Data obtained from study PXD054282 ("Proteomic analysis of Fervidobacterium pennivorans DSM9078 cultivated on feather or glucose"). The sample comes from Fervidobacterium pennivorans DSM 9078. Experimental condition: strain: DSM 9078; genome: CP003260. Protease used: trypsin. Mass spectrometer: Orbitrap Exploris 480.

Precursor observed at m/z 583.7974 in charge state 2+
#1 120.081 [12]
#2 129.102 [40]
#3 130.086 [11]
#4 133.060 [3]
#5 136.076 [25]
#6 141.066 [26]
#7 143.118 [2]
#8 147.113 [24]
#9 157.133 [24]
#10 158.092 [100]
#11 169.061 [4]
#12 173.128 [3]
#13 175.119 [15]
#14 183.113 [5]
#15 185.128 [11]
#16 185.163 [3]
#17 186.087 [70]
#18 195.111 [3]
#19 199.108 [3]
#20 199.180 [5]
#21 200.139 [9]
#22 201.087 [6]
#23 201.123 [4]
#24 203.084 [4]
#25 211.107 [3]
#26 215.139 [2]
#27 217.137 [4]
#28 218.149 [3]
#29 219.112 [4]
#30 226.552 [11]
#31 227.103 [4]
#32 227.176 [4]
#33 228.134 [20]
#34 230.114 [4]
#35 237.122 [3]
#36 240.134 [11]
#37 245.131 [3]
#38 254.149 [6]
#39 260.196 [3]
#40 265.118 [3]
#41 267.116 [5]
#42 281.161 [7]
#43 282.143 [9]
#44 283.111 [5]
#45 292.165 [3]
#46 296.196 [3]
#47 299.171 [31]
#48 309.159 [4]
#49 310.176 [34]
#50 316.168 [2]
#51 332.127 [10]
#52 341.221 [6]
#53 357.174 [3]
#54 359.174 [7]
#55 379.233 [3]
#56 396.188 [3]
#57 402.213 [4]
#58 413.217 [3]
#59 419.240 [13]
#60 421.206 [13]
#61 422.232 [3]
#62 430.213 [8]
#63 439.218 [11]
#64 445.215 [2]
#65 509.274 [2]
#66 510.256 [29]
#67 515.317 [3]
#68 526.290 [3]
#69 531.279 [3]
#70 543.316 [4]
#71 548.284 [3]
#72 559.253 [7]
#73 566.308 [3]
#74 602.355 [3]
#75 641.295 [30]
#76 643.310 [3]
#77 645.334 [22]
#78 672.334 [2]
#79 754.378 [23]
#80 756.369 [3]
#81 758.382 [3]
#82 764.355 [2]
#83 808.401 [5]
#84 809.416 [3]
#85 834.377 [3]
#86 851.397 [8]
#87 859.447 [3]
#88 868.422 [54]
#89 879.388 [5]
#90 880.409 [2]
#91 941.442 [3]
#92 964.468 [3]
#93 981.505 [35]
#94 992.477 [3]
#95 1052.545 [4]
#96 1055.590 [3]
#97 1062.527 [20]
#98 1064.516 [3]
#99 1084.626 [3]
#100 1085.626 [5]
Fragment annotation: 158.092 (a(2)), 186.087 (b(2)), 868.422 (y(7)), 129.102 (y(1)-H2O), 981.505 (y(8)), 310.176 (y(2)), 299.171 (b(3)), 641.295 (y(5)), 510.256 (y(4)), 136.076 (imm. Y), 147.113 (y(1)), 157.133 (AL-CO internal), 754.378 (y(6)), 228.134 (LN internal), 421.206 (y(3)-H2O), 439.218 (y(3)), 185.128 (AL internal), 130.086 (y(1)-NH3), 332.127 (MAE internal), 200.139 (LN-CO internal), 282.143 (b(3)-NH3), 851.397 (y(7)-NH3), 430.213 (NLMA internal), 281.161 (b(3)-H2O), 359.174 (NLM internal), 341.221 (LNL internal), 201.087 (AE internal), 203.084 (MA internal), 169.061 (b(2)-NH3), 217.137 (LM-CO internal), 1052.545 (y(9)), 292.165 (y(2)-H2O), 245.131 (LM internal), 413.217 (b(4)), 396.188 (b(4)-NH3), 316.168 (LMA internal), 509.274 (b(5)-NH3), 445.215 (LMAE internal)
Best match: NALNLMAEYK, 99%
Mods: none
Molecular formula: C51H83N13O16S
Calculated monoisotopic mass: 1165.5801 Da
Explained intensity: 69%
Bonds covered: 9 of 9
Peptide ends: one end was not made by the enzyme
Residues whose order the peaks leave open: none